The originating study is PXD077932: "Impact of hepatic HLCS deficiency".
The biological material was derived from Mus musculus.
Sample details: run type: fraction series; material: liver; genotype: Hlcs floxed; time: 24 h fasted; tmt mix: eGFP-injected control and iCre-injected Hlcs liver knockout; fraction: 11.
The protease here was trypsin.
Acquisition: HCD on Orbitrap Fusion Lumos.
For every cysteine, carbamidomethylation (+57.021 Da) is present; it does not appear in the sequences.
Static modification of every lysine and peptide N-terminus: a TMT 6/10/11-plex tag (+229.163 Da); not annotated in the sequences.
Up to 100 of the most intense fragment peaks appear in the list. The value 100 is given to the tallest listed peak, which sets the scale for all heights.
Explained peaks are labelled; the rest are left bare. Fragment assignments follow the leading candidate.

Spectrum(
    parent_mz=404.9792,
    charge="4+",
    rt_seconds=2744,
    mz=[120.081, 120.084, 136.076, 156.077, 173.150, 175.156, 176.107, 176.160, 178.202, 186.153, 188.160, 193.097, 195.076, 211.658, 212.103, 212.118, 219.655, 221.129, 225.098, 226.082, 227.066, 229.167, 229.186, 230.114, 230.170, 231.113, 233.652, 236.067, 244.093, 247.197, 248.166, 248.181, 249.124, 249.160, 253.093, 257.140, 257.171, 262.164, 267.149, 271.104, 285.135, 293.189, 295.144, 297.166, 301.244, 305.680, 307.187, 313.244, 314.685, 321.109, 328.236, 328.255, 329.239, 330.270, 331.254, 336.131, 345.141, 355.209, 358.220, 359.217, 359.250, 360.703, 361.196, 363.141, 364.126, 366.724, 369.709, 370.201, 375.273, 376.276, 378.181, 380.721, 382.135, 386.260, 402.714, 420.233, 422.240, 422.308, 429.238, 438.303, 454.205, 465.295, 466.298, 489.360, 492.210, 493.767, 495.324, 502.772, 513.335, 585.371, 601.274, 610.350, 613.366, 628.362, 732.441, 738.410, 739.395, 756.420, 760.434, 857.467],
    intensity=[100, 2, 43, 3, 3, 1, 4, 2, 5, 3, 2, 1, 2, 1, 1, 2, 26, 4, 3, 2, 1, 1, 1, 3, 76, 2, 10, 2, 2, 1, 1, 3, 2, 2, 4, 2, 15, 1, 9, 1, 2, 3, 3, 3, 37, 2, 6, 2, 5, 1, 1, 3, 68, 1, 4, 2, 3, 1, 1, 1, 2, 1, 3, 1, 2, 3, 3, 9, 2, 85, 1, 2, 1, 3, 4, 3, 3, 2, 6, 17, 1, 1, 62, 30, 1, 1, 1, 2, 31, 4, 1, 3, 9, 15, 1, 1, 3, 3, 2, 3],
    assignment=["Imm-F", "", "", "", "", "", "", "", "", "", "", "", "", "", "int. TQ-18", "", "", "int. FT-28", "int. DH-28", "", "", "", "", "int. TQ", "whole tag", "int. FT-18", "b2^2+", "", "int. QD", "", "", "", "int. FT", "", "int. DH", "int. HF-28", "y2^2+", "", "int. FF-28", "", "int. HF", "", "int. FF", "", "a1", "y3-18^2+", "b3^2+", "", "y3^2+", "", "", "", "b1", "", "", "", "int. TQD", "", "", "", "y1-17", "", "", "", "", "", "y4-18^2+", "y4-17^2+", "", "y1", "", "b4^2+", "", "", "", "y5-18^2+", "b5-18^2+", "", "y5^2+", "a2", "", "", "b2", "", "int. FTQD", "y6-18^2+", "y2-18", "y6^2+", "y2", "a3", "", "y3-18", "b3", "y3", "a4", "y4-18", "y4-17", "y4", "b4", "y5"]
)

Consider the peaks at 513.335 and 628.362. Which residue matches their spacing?
They sit 115.027 apart, and that matches aspartate (D) (residue mass 115.027).

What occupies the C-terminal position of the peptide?
K, lysine.

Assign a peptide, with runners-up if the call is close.
- VHFFTQDHK, 99%

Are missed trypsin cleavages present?
None.

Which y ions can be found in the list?
y1, y2, y3, y4, y5 and y6.